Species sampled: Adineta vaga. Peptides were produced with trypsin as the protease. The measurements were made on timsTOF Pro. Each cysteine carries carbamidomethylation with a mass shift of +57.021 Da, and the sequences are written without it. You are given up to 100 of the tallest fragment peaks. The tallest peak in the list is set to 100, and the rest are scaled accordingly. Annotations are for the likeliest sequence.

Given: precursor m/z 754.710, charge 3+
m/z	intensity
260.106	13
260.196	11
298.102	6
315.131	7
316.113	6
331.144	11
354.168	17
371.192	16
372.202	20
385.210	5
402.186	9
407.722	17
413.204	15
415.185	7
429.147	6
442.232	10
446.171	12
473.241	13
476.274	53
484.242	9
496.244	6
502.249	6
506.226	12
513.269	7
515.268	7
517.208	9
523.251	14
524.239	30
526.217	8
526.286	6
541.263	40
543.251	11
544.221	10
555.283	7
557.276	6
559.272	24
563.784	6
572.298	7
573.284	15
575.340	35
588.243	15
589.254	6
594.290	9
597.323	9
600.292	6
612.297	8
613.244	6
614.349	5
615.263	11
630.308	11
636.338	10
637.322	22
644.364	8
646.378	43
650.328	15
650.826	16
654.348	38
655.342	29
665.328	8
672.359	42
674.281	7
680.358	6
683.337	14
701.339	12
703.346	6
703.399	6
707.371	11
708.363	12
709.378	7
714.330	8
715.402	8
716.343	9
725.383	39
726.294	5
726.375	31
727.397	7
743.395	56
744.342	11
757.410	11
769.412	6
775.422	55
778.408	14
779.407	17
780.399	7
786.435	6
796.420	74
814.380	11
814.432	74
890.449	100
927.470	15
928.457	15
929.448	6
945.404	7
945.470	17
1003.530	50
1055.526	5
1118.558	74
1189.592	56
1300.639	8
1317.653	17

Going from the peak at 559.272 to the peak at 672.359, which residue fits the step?
Gap of 113.087 observed, consistent with residue mass 113.084 for leucine or isoleucine (L/I).

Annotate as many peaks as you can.
260.106  int MQ
260.196  y2
298.102  int DEA-H2O
315.131  int QAD
316.113  int DEA
331.144  int AMQ
354.168  b3-NH3
371.192  b3
415.185  int ADLD
446.171  int MQAD
476.274  y4
541.263  b5-H2O
559.272  b5
575.340  y5
644.364  a6
646.378  y6
650.328  y12-H2O++
650.826  y12-H2O++ isotope
654.348  b6-H2O
672.359  b6
715.402  a7
716.343  y13-NH3++
725.383  b7-H2O
726.375  b7-NH3
743.395  b7
757.410  y7-H2O
775.422  y7
786.435  a8
796.420  b8-H2O
814.432  b8
890.449  y8
927.470  b9-H2O
945.470  b9
1003.530  y9
1055.526  b10-H2O
1118.558  y10
1189.592  y11
1300.639  y12-NH3
1317.653  y12

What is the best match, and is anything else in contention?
{"QLESTIAAMQADLDEAVSELK": "99%"}

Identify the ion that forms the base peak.
Assignment for m/z 890.449: y8, i.e. the last 8 residues (DEAVSELK), charge 1+.

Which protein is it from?
Myosin heavy chain (EDS130_LOCUS17796, A0A814KYG7, Adineta ricciae), residues 2079 to 2099; number of other genes with the same peptide: 13.